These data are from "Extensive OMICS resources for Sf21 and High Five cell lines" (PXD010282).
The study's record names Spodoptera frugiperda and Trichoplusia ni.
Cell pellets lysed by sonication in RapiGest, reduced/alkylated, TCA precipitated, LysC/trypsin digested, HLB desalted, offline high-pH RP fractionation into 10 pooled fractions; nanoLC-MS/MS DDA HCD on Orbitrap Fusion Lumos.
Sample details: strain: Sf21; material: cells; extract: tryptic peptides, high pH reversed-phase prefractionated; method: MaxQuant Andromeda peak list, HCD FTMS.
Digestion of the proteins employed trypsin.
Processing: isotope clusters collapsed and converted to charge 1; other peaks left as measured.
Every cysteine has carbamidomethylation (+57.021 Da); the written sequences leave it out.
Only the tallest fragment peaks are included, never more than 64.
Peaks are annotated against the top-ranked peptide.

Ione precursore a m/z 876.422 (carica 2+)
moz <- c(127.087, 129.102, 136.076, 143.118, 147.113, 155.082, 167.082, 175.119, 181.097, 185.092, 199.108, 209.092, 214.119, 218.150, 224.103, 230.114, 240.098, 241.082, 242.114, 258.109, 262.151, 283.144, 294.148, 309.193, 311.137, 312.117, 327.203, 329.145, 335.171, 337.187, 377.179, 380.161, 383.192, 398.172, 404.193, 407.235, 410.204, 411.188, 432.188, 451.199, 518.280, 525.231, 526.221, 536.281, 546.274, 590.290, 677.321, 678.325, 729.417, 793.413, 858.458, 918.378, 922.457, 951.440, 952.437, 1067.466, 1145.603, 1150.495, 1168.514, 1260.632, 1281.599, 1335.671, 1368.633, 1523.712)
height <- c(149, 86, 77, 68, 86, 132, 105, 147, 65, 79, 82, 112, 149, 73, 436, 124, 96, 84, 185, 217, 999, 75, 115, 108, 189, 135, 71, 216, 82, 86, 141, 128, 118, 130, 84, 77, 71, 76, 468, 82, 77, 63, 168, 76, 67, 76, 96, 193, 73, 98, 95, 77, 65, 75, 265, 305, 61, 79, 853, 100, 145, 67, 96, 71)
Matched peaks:
- 147.11: y1+ +K
- 294.15: y2+ +M[+15.9949]
- 407.24: y3+ +L
- 536.28: y4+ +E
- 793.41: y7+ +SGL
- 922.46: y8+ +E
- 258.11: b2+ +QE
- 329.15: b3+ +A
- 129.10: y1-H2O+
- 729.42: y7-CH4SO+
- 858.46: y8-CH4SO+
- 1145.60: y11-CH4SO+
- 1260.63: y12-CH4SO+
- 240.10: b2-H2O+
- 241.08: b2-NH3+
- 311.14: b3-H2O+
- 312.12: b3-NH3+
- 410.20: b4-H2O+
- 411.19: b4-NH3+
- 525.23: b5-H2O+
- 526.22: b5-NH3+
- 230.11: a2+
Match: QEAVDSTVESGLELM[+15.9949]K
ID confidence: 99%
Other candidates: none close
Formula: C72H122N18O30S; Calculated monoisotopic mass: 1750.8295 Da; Intensity explained: 25%; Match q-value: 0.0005; Observed mass: 1750.829 Da